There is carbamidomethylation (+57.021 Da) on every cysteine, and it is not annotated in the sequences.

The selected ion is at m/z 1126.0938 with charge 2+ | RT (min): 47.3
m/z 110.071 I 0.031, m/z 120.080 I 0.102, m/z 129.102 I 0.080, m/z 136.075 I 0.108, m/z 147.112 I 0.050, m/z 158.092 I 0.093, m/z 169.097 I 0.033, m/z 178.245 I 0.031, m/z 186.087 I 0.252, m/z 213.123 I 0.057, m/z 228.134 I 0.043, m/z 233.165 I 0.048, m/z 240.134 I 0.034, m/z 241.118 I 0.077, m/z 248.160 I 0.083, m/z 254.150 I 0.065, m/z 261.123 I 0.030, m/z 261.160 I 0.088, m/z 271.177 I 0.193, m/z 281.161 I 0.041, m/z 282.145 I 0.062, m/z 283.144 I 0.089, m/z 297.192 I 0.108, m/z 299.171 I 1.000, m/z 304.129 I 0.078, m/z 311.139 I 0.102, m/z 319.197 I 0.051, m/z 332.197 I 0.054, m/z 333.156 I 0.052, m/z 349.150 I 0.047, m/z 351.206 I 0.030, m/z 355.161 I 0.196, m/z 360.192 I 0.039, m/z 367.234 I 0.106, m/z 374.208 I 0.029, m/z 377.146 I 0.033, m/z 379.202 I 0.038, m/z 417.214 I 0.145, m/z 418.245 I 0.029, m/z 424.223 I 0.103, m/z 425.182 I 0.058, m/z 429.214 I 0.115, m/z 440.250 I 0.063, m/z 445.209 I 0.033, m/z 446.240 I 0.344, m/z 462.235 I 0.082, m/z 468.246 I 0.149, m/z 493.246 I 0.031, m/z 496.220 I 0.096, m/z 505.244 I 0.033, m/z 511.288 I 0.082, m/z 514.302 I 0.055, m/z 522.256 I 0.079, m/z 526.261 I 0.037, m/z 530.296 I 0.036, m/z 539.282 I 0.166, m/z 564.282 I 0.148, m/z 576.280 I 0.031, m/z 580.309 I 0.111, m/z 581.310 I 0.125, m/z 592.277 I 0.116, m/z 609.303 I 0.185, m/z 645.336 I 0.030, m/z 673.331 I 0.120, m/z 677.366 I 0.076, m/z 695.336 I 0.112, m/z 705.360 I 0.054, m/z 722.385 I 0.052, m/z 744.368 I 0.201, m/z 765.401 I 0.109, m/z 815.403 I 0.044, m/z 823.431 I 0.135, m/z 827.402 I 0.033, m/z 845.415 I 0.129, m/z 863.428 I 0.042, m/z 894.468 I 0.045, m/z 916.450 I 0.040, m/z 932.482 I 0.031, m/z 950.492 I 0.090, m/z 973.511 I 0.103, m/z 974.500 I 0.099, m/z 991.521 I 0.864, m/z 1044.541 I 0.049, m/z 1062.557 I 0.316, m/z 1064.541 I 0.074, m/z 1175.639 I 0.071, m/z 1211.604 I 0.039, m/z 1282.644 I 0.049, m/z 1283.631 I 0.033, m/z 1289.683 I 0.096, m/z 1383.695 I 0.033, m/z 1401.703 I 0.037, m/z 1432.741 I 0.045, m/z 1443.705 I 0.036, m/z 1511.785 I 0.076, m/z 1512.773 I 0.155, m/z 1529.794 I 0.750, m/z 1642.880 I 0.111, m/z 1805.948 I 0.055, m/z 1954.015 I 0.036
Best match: NALFYLPE[Methyl]NLAPAKDNFATK (90%)
Theoretical neutral mass: 2250.1685 Da
Precursor error: +2.0 ppm
Intensity explained: 76%
Bond coverage: 17 of 19
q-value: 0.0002
Peak labels: 120.080: imm(F); 129.102: y(1)-H2O+; 136.075: imm(Y); 147.112: y(1)+; 158.092: a(2)+; 169.097: int AP; 186.087: b(2)+; 213.123: int PE[Methyl]-CO; 228.134: int NL; 233.165: int LF-CO; 240.134: int APA; 241.118: int PE[Methyl]; 248.160: y(2)+; 261.160: int LF; 271.177: a(3)+; 281.161: b(3)-H2O+; 282.145: b(3)-NH3+; 283.144: int FY-CO; 297.192: int PAK; 299.171: b(3)+; 311.139: int FY; 319.197: y(3)+; 332.197: int ALF; 333.156: int NFA; 355.161: int PE[Methyl]N; 374.208: int YLP; 377.146: int DNF; 418.245: a(4)+; 424.223: int LFY; 429.214: b(4)-NH3+; 446.240: b(4)+; 468.246: int LPE[Methyl]N; 505.244: int KDNF; 526.261: int PAKDN; 539.282: int PE[Methyl]NLA; 580.309: y(5)+; 581.310: a(5)+; 592.277: b(5)-NH3+; 609.303: b(5)+; 673.331: int PAKDNF; 695.336: y(6)+; 705.360: b(6)-NH3+; 722.385: b(6)+; 765.401: y(14)++; 823.431: y(7)+; 894.468: y(8)+; 973.511: y(9)-H2O+; 974.500: y(9)-NH3+; 991.521: y(9)+; 1044.541: y(10)-H2O+; 1062.557: y(10)+; 1175.639: y(11)+; 1289.683: y(12)+; 1432.741: y(13)+; 1511.785: y(14)-H2O+; 1512.773: y(14)-NH3+; 1529.794: y(14)+; 1642.880: y(15)+; 1805.948: y(16)+

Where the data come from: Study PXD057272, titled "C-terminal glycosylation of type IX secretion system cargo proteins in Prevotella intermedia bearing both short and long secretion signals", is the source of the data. The biological source of the sample is Prevotella intermedia ATCC 25611 = DSM 20706. Sample conditions: strain: ATCC 25611; medium: brain-heart infusion and tryptic soy broth with hemin, vitamin K and cysteine; time: 24 h growth. The peptides come from proteins digested with trypsin. Spectra from Orbitrap Fusion Lumos.